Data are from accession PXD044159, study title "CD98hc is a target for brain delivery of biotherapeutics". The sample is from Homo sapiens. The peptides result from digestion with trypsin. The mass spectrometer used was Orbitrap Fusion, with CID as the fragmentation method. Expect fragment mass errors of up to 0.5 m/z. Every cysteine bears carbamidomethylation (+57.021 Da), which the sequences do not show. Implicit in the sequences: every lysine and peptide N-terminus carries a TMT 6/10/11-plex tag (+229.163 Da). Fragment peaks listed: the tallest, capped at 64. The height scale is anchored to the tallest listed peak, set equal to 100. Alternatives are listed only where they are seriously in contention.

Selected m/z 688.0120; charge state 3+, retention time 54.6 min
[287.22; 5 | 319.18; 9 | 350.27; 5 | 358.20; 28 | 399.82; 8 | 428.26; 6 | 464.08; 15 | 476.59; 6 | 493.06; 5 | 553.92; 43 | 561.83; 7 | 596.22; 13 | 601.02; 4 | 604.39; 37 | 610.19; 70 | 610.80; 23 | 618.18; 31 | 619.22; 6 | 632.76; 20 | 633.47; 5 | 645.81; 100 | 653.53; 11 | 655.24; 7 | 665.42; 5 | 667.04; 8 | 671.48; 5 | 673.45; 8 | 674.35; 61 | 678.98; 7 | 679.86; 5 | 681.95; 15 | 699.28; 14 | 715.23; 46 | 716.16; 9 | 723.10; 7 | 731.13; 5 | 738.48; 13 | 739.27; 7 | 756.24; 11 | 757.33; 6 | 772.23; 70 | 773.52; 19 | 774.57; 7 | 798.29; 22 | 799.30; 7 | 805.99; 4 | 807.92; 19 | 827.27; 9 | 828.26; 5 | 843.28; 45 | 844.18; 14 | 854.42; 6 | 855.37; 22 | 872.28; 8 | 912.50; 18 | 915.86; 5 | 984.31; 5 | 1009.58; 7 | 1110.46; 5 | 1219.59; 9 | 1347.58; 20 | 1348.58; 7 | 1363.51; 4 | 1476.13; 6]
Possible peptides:
* GPP[Oxidation]GPM[Oxidation]GPPGLAGPP[Oxidation]GESGR - doubtful
* GPP[Oxidation]GP[Oxidation]MGPPGLAGPP[Oxidation]GESGR - doubtful
* GP[Oxidation]P[Oxidation]GPMGPPGLAGPP[Oxidation]GESGR - doubtful
Localization is not certain.
Measured neutral mass: 2061.014 Da
Assignments (top candidate): 287.22 b1, 319.18 y3, 358.20 y7++, 553.92 b10++, 604.39 y13++, 610.19 b11++, 618.18 y6, 619.22 y6 isotope, 632.76 y14++, 645.81 b12++, 665.42 b13-H2O++, 674.35 b13++, 681.95 prec-H2O+++, 715.23 y7, 716.16 y7 isotope, 772.23 y8, 798.29 b6, 799.30 b6 isotope, 807.92 b16++, 827.27 a7, 843.28 y9, 844.18 y9 isotope, 855.37 b7, 872.28 b17++, 915.86 b18++, 1110.46 y12, 1219.59 b11, 1347.58 b13, 1348.58 b13 isotope